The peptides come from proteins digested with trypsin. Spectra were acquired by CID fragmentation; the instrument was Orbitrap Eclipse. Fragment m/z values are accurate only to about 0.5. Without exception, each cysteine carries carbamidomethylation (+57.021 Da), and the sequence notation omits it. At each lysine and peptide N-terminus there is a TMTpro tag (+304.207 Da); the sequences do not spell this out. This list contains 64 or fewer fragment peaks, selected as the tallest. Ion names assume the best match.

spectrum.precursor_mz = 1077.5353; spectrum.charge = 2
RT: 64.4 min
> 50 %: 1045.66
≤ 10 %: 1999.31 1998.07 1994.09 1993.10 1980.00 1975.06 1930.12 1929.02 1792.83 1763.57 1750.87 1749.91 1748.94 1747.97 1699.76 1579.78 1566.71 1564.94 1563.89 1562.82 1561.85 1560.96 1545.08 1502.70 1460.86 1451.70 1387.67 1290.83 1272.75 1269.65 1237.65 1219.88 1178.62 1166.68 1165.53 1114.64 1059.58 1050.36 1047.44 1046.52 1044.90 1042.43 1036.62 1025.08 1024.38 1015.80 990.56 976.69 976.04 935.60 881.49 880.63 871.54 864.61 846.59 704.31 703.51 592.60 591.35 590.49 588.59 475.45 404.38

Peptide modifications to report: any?
Yes, specifically oxidation on M11.

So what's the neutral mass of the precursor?
Using (m/z − 1.00728) × 2, the mass is 2153.056 Da.

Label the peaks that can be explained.
1451.70 = y14; 703.51 = b4; 1219.88 = b9; 1178.62 = y11; 1562.82 = b13-NH3; 1563.89 = b13-NH3 13C; 976.69 = b7; 935.60 = y9; 1566.71 = y15; 588.59 = b3; 1272.75 = b10-H2O; 846.59 = y8-H2O; 704.31 = b4 13C

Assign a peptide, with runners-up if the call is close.
GLLDTGDQDAM(ox)AAAISER
Estimated probability: 99%

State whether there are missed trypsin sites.
No missed sites.